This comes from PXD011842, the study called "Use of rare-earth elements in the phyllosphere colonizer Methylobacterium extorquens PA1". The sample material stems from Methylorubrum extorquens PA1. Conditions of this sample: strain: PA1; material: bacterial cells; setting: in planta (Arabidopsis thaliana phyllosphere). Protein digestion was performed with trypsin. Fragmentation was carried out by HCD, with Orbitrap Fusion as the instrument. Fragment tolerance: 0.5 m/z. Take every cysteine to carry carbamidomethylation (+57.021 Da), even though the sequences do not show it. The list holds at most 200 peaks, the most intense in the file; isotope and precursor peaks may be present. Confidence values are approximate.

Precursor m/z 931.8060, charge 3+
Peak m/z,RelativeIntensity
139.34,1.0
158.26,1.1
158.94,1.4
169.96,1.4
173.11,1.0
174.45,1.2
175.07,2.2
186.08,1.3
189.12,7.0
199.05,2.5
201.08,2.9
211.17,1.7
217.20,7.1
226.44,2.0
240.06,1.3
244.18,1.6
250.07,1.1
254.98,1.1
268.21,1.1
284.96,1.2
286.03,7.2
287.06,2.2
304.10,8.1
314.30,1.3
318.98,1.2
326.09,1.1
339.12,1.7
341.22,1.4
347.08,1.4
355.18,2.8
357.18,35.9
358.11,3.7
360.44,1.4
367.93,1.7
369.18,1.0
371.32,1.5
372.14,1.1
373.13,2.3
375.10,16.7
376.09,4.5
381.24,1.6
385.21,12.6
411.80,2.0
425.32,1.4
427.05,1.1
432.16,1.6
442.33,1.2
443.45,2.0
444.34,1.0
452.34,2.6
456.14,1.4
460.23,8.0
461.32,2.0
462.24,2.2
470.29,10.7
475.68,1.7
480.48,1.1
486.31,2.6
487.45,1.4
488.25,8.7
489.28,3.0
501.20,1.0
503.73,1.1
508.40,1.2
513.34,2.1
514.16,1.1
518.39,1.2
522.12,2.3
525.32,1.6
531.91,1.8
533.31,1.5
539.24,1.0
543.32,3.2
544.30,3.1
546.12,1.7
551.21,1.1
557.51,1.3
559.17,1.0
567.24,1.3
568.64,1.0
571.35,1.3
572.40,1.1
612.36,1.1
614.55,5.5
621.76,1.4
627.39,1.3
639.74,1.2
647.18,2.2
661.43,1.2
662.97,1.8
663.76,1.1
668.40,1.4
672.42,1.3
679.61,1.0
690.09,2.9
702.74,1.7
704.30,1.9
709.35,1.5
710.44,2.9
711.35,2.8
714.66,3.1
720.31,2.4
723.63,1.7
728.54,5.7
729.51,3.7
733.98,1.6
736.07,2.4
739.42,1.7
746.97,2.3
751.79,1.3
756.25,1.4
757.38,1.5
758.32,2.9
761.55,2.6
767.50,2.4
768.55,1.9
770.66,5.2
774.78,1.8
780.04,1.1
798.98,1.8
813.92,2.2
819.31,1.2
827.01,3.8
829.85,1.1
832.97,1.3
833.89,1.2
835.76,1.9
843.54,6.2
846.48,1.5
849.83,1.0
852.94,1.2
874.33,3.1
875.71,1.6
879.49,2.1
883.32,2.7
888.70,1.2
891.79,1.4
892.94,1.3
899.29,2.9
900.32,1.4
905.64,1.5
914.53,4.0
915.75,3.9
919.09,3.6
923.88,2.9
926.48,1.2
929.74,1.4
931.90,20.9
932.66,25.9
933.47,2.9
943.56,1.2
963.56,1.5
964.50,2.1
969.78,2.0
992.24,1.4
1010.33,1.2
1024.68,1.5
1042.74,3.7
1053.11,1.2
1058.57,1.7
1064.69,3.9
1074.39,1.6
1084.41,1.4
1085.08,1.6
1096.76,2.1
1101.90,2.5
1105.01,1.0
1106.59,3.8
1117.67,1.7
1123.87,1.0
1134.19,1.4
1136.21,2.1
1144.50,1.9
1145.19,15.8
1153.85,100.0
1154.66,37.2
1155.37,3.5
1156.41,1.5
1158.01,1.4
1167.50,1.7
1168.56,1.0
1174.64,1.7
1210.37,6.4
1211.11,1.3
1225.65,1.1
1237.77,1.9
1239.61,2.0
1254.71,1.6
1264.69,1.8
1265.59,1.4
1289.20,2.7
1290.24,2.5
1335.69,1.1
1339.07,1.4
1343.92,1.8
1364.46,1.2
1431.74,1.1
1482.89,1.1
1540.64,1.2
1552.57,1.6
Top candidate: SESAIPAAERIEPVTAEQADNAGTPLR
Confidence: 99%
Other possibilities: none
Modifications: none
Elemental formula: C117H193N35O44
Monoisotopic mass: 2792.3941 Da
Measured neutral mass: 2792.396 Da
Stretches of unproven order: S1-E2, P6-E12, P13-E17, P25-L26
Ion assignments:
y1+	175.07
y3+	385.21
y4+	486.31
y5+	543.32
y6+	614.55
y7+	728.54
y8+	843.54
y9+	914.53
y10+	1042.74
y15++	770.66
y22++	1153.85
y23++	1210.37
y25++	1289.20
b2+	217.20
b3+	304.10
b4+	375.10
b5+	488.25
b2-H2O+	199.05
b4-H2O+	357.18
b5-H2O+	470.29
a2+	189.12
b4-H2O+ iso1	358.11
b4+ iso1	376.09
b5+ iso1	489.28